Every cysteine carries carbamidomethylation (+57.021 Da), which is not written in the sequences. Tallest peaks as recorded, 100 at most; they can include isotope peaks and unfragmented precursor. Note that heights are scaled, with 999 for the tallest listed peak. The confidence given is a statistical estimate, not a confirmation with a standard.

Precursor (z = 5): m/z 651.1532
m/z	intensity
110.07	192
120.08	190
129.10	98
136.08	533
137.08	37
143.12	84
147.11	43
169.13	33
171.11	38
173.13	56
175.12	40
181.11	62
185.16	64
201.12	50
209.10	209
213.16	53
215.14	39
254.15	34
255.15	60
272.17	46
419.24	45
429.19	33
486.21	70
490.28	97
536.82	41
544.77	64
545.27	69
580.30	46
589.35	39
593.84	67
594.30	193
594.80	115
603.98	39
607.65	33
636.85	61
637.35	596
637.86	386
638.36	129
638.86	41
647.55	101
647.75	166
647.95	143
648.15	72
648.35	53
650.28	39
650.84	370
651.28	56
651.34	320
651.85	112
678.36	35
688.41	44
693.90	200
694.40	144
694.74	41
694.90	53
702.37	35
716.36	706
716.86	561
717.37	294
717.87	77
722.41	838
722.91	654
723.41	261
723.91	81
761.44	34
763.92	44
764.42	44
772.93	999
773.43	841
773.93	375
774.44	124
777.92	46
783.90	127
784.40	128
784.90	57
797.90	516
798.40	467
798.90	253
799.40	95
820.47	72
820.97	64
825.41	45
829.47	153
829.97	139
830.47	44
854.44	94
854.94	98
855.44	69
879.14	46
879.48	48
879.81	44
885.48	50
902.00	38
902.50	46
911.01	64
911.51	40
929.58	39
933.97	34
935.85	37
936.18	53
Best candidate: HAGYGLGFERVIMYLTGISNIRDVVAFPR - 0.90
Formula: C149H231N41O39S
Calculated mass: 3250.7074 Da
Mass error: +6.8 ppm
Intensity explained: 85%
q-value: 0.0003
Observed mass: 3250.730 Da
Order taken from the database: H1-A2, G3-Y4, L6-R10, I12-M13, I21-D23
Matched peaks: 110.07: immonium H, 120.08: immonium F, 136.08: immonium Y, 137.08: immonium Y iso1, 143.12: int(GL-CO), 171.11: int(GL), 173.13: int(IS-CO), 175.12: y1, 181.11: a2, 185.16: int(VI-CO), 201.12: int(IS), 209.10: b2, 213.16: int(VI), 215.14: int(LT), 255.15: y2-NH3, 272.17: y2, 419.24: y3, 429.19: b4, 486.21: b5, 490.28: y4, 536.82: y9++, 544.77: b10++, 545.27: b10++ iso1, 589.35: y5, 593.84: y10++, 594.30: b11++, 594.80: b11++ iso1, 637.35: y11++, 637.86: y11++ iso1, 638.36: y11++ iso2, 638.86: y11++ iso3, 647.55: p-H2O^5, 647.75: p-NH3^5, 647.95: p-NH3^5 iso1, 648.15: p-NH3^5 iso2, 648.35: p-NH3^5 iso3, 688.41: y6, 693.90: y12++, 694.40: y12++ iso1, 694.90: y12++ iso2, 716.36: b13++, 716.86: b13++ iso1, 717.37: b13++ iso2, 717.87: b13++ iso3, 722.41: y13++, 722.91: y13++ iso1, 723.41: y13++ iso2, 723.91: y13++ iso3, 763.92: y14-H2O++, 764.42: y14-H2O++ iso1, 772.93: y14++, 773.43: y14++ iso1, 773.93: y14++ iso2, 774.44: y14++ iso3, 797.90: b14++, 798.40: b14++ iso1, 798.90: b14++ iso2, 799.40: b14++ iso3, 820.47: y15-H2O++, 820.97: y15-H2O++ iso1, 829.47: y15++, 829.97: y15++ iso1, 830.47: y15++ iso2, 854.44: b15++, 854.94: b15++ iso1, 855.44: b15++ iso2, 902.00: y16-H2O++, 902.50: y16-H2O++ iso1, 911.01: y16++, 911.51: y16++ iso1

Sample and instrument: Proteins were cut into peptides with trypsin. Setup: Orbitrap Exploris 480, HCD.